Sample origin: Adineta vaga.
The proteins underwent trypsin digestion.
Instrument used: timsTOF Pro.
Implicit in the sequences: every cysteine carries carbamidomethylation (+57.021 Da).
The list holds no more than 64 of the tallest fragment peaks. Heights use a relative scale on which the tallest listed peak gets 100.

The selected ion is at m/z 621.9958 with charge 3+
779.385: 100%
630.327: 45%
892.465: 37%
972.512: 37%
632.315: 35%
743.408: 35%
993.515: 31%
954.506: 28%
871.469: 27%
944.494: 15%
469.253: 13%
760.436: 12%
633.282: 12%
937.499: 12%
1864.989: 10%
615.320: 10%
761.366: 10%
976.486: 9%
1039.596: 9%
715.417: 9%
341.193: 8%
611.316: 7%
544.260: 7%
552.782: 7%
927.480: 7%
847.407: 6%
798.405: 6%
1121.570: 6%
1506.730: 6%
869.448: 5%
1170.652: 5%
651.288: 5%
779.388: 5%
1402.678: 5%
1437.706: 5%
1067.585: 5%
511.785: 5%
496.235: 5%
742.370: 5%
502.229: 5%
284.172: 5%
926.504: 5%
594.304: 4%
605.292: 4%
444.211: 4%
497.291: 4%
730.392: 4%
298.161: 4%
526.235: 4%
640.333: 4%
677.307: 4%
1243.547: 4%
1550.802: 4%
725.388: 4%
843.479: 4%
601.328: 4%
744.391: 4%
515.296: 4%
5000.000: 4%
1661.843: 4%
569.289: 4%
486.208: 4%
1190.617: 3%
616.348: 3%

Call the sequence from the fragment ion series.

The uncharged mass of the precursor at m/z 621.9958 (3+) is 1862.966 Da.

The y-ion series, read from the C-terminus, with a start of 19.018 (water plus a proton):
y2 284.172: +265.154 = possibly H + K (order not shown)
y3 341.193: +57.021 = G
y4 469.253: +128.060 = Q
y5 632.315: +163.062 = Y
y6 779.385: +147.070 = F
y7 892.465: +113.080 = L/I
y8 993.515: +101.050 = T
y9 1121.570: +128.055 = Q
Last y ion to MH+: 742.40 = an open gap

b series | from N-terminus | start H+ (1.007):
b 515.296: +514.289 = an open gap
b 630.327: +115.031 = D
b 743.408: +113.081 = L/I
b 871.469: +128.061 = Q
b 972.512: +101.043 = T

Reading, N- to C-terminus: [514.289]DLQTLFYQG[265.154] (unresolved stretches are given as masses). L stands for leucine or isoleucine, which have the same mass.

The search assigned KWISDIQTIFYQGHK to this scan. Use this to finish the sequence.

The gap of 514.289 is KWIS, calculated 514.290.
The gap of 265.154 is HK, calculated 265.154.
Whole peptide: calculated 1862.968 Da, measured 1862.966.

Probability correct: 0.99
Explained peaks: 284.172 -> y2+, 341.193 -> y3+, 444.211 -> int. SDIQ, 469.253 -> y4+, 486.208 -> int. YQGH, 497.291 -> b4-H2O+, 502.229 -> int. WISD, 515.296 -> b4+, 552.782 -> y9-NH3++, 630.327 -> b5+, 632.315 -> y5+, 715.417 -> a6+, 725.388 -> b6-H2O+, 743.408 -> b6+, 779.385 -> y6+, 871.469 -> b7+, 892.465 -> y7+, 954.506 -> b8-H2O+, 972.512 -> b8+, 976.486 -> y8-NH3+, 993.515 -> y8+, 1067.585 -> b9-H2O+, 1121.570 -> y9+